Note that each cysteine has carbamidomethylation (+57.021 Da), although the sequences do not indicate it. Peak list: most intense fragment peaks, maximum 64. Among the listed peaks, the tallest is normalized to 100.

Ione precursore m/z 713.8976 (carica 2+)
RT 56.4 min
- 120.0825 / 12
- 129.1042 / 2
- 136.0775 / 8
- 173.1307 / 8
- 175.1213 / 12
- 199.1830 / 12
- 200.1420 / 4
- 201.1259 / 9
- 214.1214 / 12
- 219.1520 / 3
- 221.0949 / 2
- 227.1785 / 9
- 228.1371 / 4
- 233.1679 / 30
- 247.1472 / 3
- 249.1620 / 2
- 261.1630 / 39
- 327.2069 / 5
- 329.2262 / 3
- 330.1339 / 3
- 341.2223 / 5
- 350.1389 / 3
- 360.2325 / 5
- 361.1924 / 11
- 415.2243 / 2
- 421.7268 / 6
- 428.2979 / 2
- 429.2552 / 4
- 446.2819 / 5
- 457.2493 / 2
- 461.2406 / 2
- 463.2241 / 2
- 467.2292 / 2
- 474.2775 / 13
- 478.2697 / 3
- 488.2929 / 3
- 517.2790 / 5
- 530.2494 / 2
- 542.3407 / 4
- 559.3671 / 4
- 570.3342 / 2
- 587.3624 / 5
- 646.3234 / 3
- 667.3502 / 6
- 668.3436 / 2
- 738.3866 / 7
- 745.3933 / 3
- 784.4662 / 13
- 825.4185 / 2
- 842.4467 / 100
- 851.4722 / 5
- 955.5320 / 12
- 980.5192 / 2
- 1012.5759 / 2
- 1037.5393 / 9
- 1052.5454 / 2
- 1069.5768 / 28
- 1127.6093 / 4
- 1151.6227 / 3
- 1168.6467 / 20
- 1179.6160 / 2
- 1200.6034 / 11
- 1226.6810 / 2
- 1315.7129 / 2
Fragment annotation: 175.1213 = y1+ +R; 467.2292 = y3+ +YE; 667.3502 = y5+ +SL; 738.3866 = y6+ +A; 851.4722 = y7+ +L; 980.5192 = y8+ +E; 1037.5393 = y9+ +G; 1200.6034 = y10+ +Y; 227.1785 = b2+ +LL; 429.2552 = b4-H2O+; 199.1830 = a2+; 136.0775 = imm Y
Candidates, best first:
#1 LLYGELASLYER	90%
Modified residues: none
Formula: C66H103N15O20
Error: +21.2 ppm
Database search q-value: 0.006
Neutral mass: 1425.781 Da
Stretches of unproven order: S8-L9, Y10-E11

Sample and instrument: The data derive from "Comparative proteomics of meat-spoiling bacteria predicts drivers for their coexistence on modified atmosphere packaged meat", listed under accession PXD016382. Recorded for this sample: material: bacterial cells; medium: meat simulation medium; time: exponential growth phase. The digestion used trypsin. Data were collected with HCD fragmentation on Q Exactive HF-X.